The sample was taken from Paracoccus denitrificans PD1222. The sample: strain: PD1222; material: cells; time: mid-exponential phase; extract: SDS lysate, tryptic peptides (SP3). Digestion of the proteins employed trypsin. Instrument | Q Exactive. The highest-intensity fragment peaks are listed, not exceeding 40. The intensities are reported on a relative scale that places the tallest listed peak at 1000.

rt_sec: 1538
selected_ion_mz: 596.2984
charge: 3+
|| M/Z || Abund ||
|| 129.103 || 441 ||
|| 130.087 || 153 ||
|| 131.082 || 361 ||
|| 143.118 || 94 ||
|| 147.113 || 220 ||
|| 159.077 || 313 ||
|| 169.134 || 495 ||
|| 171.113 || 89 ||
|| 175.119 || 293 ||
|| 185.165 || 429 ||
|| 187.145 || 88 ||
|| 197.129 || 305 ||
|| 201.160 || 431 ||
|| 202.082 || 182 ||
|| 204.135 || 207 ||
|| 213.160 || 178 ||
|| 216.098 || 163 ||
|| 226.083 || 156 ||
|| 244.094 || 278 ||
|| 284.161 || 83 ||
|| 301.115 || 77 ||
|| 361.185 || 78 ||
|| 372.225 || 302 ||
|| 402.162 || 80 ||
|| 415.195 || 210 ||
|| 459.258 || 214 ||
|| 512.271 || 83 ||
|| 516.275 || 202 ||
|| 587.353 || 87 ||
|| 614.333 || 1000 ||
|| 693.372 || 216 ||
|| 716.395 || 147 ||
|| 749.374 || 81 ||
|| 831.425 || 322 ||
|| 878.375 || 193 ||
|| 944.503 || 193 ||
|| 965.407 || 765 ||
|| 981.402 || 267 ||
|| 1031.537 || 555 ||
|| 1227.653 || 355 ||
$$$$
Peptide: ASNEGTPVSLDEKSPAGK (very high)
Molecular formula: C74H123N21O30 | Theoretical neutral mass: 1785.8745 Da | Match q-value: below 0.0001 | Protein: Septum site-determining protein MinD (Pden_4712, A1BB79) | Protein's organism: Paracoccus denitrificans | Neutral mass: 1785.873 Da
Fragment annotation: y12(2+) at 614.333 | y10 at 1031.537 | internal PV-28 at 169.134 | y1-18 at 129.103 | a2 at 131.082 | y12 at 1227.653 | y8 at 831.425 | b2 at 159.077 | internal PV at 197.129 | y4 at 372.225 | internal NE at 244.094 | y1 at 147.113 | y14(2+) at 693.372 | y5 at 459.258 | y2 at 204.135 | y10(2+) at 516.275 | y9 at 944.503 | internal SN at 202.082 | internal NE-28 at 216.098 | internal NE-18 at 226.083 | y1-17 at 130.087 | y7 at 716.395 | y6 at 587.353 | internal PVS at 284.161 | internal PVSLD at 512.271 | y15-17(2+) at 749.374 | b4 at 402.162 | internal NEG at 301.115